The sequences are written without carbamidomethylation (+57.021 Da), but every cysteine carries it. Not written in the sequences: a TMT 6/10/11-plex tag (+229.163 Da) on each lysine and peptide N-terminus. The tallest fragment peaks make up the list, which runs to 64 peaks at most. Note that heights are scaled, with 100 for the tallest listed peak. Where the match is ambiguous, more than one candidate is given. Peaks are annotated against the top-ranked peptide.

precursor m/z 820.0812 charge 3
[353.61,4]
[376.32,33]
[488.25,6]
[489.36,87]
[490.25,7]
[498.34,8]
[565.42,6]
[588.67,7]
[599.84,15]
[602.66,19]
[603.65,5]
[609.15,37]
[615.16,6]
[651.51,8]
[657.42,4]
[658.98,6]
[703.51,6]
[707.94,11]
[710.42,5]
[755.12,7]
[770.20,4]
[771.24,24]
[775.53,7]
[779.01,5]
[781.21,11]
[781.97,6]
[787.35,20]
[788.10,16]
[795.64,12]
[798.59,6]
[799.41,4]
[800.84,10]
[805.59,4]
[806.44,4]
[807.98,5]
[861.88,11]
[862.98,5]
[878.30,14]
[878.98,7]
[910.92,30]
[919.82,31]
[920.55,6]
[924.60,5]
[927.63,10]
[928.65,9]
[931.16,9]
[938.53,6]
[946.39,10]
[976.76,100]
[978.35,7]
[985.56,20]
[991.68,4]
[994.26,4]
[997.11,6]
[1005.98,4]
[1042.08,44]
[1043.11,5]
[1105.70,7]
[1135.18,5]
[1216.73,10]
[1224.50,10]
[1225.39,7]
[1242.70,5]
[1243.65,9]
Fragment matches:
376.32 → y1
489.36 → y2
602.66 → y3
703.51 → y4
1216.73 → y9
609.15 → y9++
707.94 → y11++
798.59 → y12++
806.44 → b5
1242.70 → b9
878.30 → b14++
985.56 → b16++
1042.08 → b17++
599.84 → y9-H2O++
498.34 → b3-H3PO4
1224.50 → b9-H2O
779.01 → b13-H3PO4++
976.76 → b16-H2O++
919.82 → b15-H2O++ or y6
490.25 → y2 isotope
603.65 → y3 isotope
1225.39 → b9-H2O isotope
Assignment: QAS(+79.97)PLGT(+79.97)PTPEADTTLLK
Probability: 98%
Modified residues: phosphorylation on S3 and phosphorylation on T7 | Calculated mass: 2457.2211 Da | Precursor mass error: +0.3 ppm | Matched intensity: 59% | Backbone bonds with an ion: 8 of 17 | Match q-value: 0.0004 | Protein match: GTP-binding protein REM 2 (Rem2, Q8VEL9) | Location: 25-42 | Taxon: Mus musculus | Observed mass: 2457.222 Da | Order not fixed by the main ion series: Q1-L5, P8-T9, P10-T14

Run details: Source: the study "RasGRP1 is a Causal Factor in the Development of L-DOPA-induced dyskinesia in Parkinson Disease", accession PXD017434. Sample origin: Mus musculus. Conditions of this sample: material: striatum; treatment: L-DOPA; extract: phosphopeptide enrichment (Fe-NTA). Enzymatic digestion was performed using trypsin. MS instrument: Orbitrap Fusion | fragmentation: CID. MS2 resolution: low (0.5 m/z tolerance).